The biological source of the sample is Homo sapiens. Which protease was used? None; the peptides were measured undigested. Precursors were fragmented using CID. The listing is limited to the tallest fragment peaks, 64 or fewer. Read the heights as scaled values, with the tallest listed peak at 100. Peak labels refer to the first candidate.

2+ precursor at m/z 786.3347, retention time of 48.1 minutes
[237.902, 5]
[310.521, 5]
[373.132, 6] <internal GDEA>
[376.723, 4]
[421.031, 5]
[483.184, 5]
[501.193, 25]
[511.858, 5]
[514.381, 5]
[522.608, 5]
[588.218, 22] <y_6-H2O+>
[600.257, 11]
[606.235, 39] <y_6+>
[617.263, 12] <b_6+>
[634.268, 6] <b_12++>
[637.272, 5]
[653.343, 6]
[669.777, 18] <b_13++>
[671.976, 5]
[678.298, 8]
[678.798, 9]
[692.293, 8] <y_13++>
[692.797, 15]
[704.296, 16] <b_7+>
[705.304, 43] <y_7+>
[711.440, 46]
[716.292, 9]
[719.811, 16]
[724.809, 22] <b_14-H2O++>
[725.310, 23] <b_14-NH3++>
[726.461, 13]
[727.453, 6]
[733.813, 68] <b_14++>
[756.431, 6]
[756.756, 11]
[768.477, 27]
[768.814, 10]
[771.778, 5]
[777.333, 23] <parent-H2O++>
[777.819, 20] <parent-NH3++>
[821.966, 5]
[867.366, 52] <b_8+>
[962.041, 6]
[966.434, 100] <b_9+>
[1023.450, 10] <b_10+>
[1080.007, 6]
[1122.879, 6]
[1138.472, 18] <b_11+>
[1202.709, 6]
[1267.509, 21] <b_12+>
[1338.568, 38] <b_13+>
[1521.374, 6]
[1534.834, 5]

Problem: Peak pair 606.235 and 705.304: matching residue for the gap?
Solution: Spacing 99.069 -> valine (V), residue mass 99.068.

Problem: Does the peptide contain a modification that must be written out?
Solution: No, none.

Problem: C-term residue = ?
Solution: That is serine (S).

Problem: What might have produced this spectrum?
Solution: GMGQKDSYVGDEAQS 0.99